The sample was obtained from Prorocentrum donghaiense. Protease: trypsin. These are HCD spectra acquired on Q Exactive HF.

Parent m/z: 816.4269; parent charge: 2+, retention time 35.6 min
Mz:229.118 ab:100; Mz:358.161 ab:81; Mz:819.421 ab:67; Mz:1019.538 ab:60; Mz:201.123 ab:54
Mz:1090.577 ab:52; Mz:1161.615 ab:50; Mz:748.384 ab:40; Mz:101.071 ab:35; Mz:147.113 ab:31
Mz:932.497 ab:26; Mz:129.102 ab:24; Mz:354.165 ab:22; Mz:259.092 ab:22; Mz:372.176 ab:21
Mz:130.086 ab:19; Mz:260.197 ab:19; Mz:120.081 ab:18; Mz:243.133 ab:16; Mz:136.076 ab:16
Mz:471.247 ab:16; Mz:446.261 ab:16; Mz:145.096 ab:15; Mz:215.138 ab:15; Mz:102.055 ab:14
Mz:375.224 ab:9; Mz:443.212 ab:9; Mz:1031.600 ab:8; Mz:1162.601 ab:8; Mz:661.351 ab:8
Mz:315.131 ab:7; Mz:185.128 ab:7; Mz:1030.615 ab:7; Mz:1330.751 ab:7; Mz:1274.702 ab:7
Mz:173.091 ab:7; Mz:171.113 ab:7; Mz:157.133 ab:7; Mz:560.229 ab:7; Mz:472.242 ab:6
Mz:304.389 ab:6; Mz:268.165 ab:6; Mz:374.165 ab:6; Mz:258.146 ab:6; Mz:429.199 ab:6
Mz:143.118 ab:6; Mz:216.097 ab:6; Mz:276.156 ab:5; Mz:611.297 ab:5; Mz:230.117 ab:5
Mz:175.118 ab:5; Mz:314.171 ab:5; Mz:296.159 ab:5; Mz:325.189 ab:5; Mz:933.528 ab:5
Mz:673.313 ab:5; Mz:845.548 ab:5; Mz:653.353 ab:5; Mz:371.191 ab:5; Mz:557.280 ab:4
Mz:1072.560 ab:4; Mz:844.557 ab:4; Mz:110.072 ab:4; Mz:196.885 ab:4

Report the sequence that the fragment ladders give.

The precursor ion (m/z 816.4269, charge 2+) has a neutral mass of 1630.839 Da.

The y-ion series, read from the C-terminus, with a start of 19.018 (water plus a proton):
y1 147.113: +128.095 = K
y2 260.197: +113.084 = L/I
y3 375.224: +115.027 = D
y4 446.261: +71.037 = A
y6 661.351: +215.090 = maybe N + T, or Q + S; order not shown
y7 748.384: +87.033 = S
y8 819.421: +71.037 = A
y9 932.497: +113.076 = L/I
y10 1019.538: +87.041 = S
y11 1090.577: +71.039 = A
y12 1161.615: +71.038 = A
y13 1274.702: +113.087 = L/I
Gap between the last y ion and the whole peptide (MH+): 357.14 = residues not identified by this step

Reading the b ions from the N-terminus, with a proton (1.007) as the start:
b2 229.118: +228.111 = maybe D + L/I, or E + V, or M + P; order not shown
b3 358.161: +129.043 = E
b4 471.247: +113.086 = L/I

These steps get as far as <228.111>ELAASLAS<215.090>ADLK, leaving the gaps open. Any L could be I.

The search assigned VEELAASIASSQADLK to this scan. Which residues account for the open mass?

The gap of 228.111 is VE, calculated 228.111.
The gap of 215.090 is SQ, calculated 215.091.
Whole peptide: calculated 1630.841 Da, measured 1630.839.

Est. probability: 99%
Fragment matches:
| m/z | ion |
|---|---|
| 101.07 | imm. Q |
| 102.06 | imm. E |
| 129.10 | y1-H2O+ |
| 130.09 | y1-NH3+ |
| 147.11 | y1+ |
| 157.13 | internal LA-CO |
| 185.13 | internal LA |
| 201.12 | a2+ |
| 215.14 | internal EL-CO |
| 216.10 | internal SQ |
| 229.12 | b2+ |
| 243.13 | internal EL |
| 259.09 | internal EE |
| 260.20 | y2+ |
| 296.16 | internal ELA-H2O |
| 314.17 | internal ELA |
| 315.13 | internal QAD |
| 354.17 | internal EEL-H2O |
| 358.16 | b3+ |
| 372.18 | internal EEL |
| 374.17 | internal ASSQ |
| 375.22 | y3+ |
| 443.21 | internal EELA |
| 446.26 | y4+ |
| 471.25 | b4+ |
| 661.35 | y6+ |
| 748.38 | y7+ |
| 819.42 | y8+ |
| 932.50 | y9+ |
| 1019.54 | y10+ |
| 1072.56 | y11-H2O+ |
| 1090.58 | y11+ |
| 1161.62 | y12+ |
| 1274.70 | y13+ |